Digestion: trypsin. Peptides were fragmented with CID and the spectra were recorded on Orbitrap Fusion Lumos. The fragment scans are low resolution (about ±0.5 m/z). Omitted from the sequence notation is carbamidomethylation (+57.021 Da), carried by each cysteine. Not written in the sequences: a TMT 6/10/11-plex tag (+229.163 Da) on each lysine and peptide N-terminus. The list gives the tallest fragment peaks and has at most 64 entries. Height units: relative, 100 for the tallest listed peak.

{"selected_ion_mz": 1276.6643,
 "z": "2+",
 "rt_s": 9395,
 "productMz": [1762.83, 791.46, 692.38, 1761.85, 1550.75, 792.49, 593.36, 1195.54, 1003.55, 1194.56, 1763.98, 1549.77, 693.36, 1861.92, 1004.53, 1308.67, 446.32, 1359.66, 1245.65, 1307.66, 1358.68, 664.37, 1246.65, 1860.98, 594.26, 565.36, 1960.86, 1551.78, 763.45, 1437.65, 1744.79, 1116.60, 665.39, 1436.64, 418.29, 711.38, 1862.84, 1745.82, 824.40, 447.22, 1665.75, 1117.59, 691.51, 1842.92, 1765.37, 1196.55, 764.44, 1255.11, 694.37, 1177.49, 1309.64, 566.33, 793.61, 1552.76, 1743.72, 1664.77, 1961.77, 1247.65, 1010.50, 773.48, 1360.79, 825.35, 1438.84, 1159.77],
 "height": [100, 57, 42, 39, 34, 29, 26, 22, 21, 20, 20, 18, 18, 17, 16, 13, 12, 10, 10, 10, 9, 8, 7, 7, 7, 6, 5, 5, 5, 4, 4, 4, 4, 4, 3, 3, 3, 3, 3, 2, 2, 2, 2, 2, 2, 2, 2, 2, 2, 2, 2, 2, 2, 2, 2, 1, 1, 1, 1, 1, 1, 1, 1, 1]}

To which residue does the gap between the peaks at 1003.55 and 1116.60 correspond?
Between the peaks lies a gap of 113.05, matching leucine or isoleucine (L/I), for which the residue mass is 113.08.

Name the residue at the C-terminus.
Arginine, symbol R.

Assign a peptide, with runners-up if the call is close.
SEFVVPDLELPSWLTTGNYR
Est. probability: 99%

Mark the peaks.
791.46 -> b5, 692.38 -> b4, 1761.85 -> y15, 792.49 -> b5 iso1, 593.36 -> b3, 1003.55 -> b7, 1194.56 -> y10, 1549.77 -> y13, 1004.53 -> b7 iso1, 446.32 -> b2, 1245.65 -> b9, 1307.66 -> y11, 1358.68 -> b10, 664.37 -> a4, 1246.65 -> b9 iso1, 1860.98 -> y16, 594.26 -> b3 iso1, 565.36 -> a3, 763.45 -> a5, 1437.65 -> b11-18, 1744.79 -> y15-17, 1116.60 -> b8, 1436.64 -> y12, 418.29 -> a2, 711.38 -> y6, 1745.82 -> y15-17 iso1, 824.40 -> y7, 447.22 -> b2 iso1, 1117.59 -> b8 iso1, 1842.92 -> y16-18, 1010.50 -> y8, 773.48 -> b5-18, 825.35 -> y7 iso1, 1438.84 -> b11-18 iso1

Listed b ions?
b2, b3, b4, b5, b7, b8, b9 and b10.

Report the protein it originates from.
Ganglioside GM2 activator (GM2A, P17900), residues 150 to 169.

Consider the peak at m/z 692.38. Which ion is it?
For m/z 692.38, the assignment is b4: the first 4 residues (SEFV), charge 1+.

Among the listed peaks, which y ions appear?
y6, y7, y8, y10, y11, y12, y13, y15 and y16.